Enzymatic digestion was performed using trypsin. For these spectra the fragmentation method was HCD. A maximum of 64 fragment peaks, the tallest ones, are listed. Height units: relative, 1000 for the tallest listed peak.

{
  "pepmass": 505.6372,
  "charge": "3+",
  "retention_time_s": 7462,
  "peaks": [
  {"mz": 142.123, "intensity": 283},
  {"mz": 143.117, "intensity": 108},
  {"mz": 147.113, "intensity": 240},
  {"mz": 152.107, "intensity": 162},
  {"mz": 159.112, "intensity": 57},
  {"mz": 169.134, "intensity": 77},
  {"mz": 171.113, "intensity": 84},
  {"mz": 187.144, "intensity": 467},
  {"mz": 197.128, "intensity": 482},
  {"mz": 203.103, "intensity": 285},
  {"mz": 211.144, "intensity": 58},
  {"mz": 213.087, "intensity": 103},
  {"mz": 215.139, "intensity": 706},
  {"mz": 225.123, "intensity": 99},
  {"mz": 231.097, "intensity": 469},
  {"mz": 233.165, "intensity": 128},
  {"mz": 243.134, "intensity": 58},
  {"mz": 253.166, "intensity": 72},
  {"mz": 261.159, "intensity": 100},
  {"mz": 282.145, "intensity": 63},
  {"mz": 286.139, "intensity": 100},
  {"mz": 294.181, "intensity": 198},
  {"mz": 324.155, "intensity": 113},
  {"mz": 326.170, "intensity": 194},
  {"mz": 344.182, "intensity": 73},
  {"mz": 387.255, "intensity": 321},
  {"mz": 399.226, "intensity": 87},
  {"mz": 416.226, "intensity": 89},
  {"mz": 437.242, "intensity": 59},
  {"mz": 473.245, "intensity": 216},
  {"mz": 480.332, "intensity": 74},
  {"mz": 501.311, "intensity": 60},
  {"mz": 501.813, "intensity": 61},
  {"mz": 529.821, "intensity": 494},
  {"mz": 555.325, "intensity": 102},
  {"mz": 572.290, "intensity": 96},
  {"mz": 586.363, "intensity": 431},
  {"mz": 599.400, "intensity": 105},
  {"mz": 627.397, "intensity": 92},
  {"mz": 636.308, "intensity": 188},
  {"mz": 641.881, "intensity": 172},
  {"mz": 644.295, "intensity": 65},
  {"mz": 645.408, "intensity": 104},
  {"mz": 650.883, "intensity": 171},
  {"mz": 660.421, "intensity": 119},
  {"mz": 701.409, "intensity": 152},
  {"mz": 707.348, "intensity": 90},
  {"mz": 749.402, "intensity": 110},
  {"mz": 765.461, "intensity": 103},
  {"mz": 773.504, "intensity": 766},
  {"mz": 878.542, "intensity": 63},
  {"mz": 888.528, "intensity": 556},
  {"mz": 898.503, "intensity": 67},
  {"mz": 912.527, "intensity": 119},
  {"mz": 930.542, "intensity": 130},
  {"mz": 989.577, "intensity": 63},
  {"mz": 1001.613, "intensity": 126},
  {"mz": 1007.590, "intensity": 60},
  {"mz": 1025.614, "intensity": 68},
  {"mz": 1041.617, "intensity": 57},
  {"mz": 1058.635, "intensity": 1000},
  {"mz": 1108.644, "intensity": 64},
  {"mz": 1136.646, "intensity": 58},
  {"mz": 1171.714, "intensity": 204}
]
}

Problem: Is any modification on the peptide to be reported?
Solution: No modification to report.

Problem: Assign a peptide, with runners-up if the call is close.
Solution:
- LTEIGLDLRPLFK	very strong

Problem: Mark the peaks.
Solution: 143.117 (internal IG-CO), 147.113 (y1), 171.113 (internal IG), 187.144 (a2), 197.128 (b2-H2O), 203.103 (internal TE-CO), 211.144 (internal PL), 213.087 (internal TE-H2O), 215.139 (b2), 225.123 (internal EI-H2O), 231.097 (internal TE), 233.165 (internal LF-CO), 243.134 (internal EI), 261.159 (internal LF), 286.139 (internal GLD), 294.181 (y2), 326.170 (b3-H2O), 344.182 (b3), 387.255 (y6^2), 399.226 (internal IGLD), 480.332 (internal LRPL), 501.311 (y8^2), 501.813 (y8^2 isotope), 529.821 (y9^2), 586.363 (y10^2), 641.881 (y11-H2O^2), 650.883 (y11^2), 660.421 (y5), 701.409 (y12^2), 773.504 (y6), 888.528 (y7), 1001.613 (y8), 1041.617 (y9-NH3), 1058.635 (y9), 1108.644 (b10), 1171.714 (y10)

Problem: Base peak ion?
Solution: m/z 1058.635 corresponds to y9, i.e. the last 9 residues (GLDLRPLFK), charge 1+.

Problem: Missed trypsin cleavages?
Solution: No site was missed.